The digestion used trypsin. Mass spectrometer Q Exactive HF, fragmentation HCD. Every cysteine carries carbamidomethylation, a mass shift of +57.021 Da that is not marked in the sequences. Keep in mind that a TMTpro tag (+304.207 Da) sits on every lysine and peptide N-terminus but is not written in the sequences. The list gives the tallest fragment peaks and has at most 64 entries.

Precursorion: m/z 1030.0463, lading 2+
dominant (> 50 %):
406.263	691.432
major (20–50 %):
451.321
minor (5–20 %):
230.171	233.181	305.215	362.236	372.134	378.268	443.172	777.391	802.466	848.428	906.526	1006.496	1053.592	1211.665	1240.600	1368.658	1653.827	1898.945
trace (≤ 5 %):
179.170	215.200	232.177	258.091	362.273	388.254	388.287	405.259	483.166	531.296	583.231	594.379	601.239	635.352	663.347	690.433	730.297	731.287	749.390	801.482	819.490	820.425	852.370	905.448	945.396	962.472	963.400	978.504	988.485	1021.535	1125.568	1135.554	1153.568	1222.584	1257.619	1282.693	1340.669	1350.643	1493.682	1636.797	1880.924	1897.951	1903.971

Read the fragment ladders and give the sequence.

The precursor at m/z 1030.0463, charge 2+, has a neutral mass of 2058.078 Da.

y ladder (C-terminus first), start = water + proton (19.018):
y1 451.321: +432.303 = K(+304.21)
y2 594.379: +143.058 = E(+14.02)
y3 691.432: +97.053 = P
y4 819.490: +128.058 = Q
y5 906.526: +87.036 = S
y6 1053.592: +147.066 = F
y8 1211.665: +158.073 = possibly A + S, or G + T
y9 1282.693: +71.028 = A
y ion 1653.827: +371.134 = an unresolved gap
Delta (MH+ - last y): 405.26 = T with the terminal +304.21

b ions read from the N-terminal end; the starting point is a proton (1.007):
b1 406.263: +405.256 = T with the terminal +304.21
b3 663.347: +257.084 = possibly C(+57.02) + P, or E + Q
b4 777.391: +114.044 = N
b5 848.428: +71.037 = A
b6 905.448: +57.020 = G
b7 1006.496: +101.048 = T
b8 1153.568: +147.072 = F
b9 1240.600: +87.032 = S
b10 1368.658: +128.058 = Q
How far from the last b ion to MH+ minus water? 672.42 = an unresolved gap

So far the sequence reads T{257.084}NAGTFSQPE(+14.02)K, with masses in place of the unread parts.

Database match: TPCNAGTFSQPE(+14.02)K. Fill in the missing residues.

257.084 = PC(+57.02) (calculated 257.083)
The peptide's calculated mass is 2058.070 Da.

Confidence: probable
Peak identities:
258.091,PC internal
305.215,intact tag
372.134,PCN internal
378.268,a1
406.263,b1
443.172,PCNA internal
451.321,y1
594.379,y2
601.239,PCNAGT internal
635.352,a3
663.347,b3
691.432,y3
749.390,a4
777.391,b4
801.482,y4-H2O
802.466,y4-NH3
819.490,y4
848.428,b5
905.448,b6
906.526,y5
978.504,a7
988.485,b7-H2O
1006.496,b7
1021.535,precursor-NH3^2+
1053.592,y6
1125.568,a8
1135.554,b8-H2O
1153.568,b8
1211.665,y8
1222.584,b9-H2O
1240.600,b9
1282.693,y9
1340.669,a10
1350.643,b10-H2O
1368.658,b10
1636.797,y12-NH3
1653.827,y12